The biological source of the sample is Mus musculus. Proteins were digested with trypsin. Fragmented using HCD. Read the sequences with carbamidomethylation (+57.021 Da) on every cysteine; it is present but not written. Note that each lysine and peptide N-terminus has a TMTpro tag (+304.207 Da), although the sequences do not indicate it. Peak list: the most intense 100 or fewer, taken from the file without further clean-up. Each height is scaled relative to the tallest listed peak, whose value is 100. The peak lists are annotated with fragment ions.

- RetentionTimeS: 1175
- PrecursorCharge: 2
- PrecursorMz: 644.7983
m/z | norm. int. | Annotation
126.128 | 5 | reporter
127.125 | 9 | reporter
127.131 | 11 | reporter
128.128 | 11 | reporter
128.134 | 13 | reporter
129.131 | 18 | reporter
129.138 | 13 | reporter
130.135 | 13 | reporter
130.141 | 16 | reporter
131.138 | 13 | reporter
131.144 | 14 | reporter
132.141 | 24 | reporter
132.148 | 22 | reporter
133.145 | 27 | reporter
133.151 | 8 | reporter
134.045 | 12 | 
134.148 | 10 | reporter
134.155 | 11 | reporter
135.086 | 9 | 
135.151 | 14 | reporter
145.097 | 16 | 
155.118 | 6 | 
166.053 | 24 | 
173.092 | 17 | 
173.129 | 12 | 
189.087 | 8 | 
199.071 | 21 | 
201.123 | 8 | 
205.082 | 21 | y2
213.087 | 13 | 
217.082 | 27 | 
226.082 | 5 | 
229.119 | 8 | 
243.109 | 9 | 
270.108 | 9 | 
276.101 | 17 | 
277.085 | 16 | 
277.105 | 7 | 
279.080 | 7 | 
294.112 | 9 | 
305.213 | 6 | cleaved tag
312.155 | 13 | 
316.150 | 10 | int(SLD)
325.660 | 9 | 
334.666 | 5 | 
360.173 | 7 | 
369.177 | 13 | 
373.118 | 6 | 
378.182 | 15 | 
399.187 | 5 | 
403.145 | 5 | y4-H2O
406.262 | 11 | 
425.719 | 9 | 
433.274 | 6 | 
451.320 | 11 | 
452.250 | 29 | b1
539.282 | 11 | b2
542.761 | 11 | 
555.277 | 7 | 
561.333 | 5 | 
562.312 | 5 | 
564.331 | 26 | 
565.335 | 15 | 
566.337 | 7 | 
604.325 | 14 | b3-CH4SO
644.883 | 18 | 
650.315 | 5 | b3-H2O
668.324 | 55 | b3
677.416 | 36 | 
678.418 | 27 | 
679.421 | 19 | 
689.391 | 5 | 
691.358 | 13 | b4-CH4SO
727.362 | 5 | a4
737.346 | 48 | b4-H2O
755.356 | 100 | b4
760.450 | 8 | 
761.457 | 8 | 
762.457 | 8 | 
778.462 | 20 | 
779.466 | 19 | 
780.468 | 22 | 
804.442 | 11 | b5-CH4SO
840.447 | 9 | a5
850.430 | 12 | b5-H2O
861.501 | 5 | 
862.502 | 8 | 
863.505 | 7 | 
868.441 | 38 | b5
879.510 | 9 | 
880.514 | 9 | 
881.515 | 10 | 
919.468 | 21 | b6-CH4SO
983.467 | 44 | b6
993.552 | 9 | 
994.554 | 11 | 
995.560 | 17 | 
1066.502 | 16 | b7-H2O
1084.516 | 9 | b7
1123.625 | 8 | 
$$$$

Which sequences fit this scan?
M(ox)SESLDTAD, probability 99%

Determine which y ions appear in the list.
y2.

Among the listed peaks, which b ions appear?
b1, b2, b3, b4, b5, b6 and b7.

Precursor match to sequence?
Against the calculated m/z of 644.7985, the error is -0.4 ppm.